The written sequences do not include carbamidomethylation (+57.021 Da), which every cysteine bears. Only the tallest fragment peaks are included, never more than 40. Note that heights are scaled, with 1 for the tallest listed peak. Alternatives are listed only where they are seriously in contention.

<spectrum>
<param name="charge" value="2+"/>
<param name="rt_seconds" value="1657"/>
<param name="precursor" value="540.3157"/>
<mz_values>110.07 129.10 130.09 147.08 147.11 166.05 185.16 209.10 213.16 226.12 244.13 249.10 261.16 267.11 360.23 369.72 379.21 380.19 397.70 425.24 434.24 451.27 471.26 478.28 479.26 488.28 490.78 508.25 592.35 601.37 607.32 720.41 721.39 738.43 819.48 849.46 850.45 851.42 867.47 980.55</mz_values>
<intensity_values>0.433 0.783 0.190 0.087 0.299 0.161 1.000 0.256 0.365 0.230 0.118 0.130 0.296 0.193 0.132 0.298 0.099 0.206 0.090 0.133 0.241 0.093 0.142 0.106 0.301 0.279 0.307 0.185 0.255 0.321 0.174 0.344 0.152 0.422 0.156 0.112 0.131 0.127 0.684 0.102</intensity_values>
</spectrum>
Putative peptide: VIEHIQVNK (secure, 99%)
Modifications: none; Monoisotopic mass: 1078.6135 Da; Error: +3.1 ppm; Intensity explained: 89%; Protein match: Large ribosomal subunit protein uL22 (rpl17, Q7T1K0); Cleavage: one end was not made by the enzyme; Stretches of unproven order: none
Ion assignments:
imm H	110.07
y1-H2O	129.10
y1-NH3	130.09
y1	147.11
a2	185.16
b2	213.16
y2-NH3	244.13
internal EH-H2O	249.10
y2	261.16
internal EH	267.11
y3	360.23
y6^2+	369.72
internal HIQ	379.21
internal IEH	380.19
y7-H2O^2+	425.24
y7^2+	434.24
a4	451.27
y4-NH3	471.26
internal HIQV	478.28
b4	479.26
y4	488.28
y8^2+	490.78
internal EHIQ	508.25
b5	592.35
y5	601.37
b6	720.41
y6-NH3	721.39
y6	738.43
b7	819.48
y7-H2O	849.46
y7-NH3	850.45
y7	867.47
y8	980.55

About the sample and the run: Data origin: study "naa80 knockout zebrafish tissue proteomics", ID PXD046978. This sample is of Danio rerio origin. Experimental condition: material: gut; genotype: wild type. Digestion protease: trypsin. The fragmentation method was HCD, and the measurements were made on Orbitrap Exploris 480.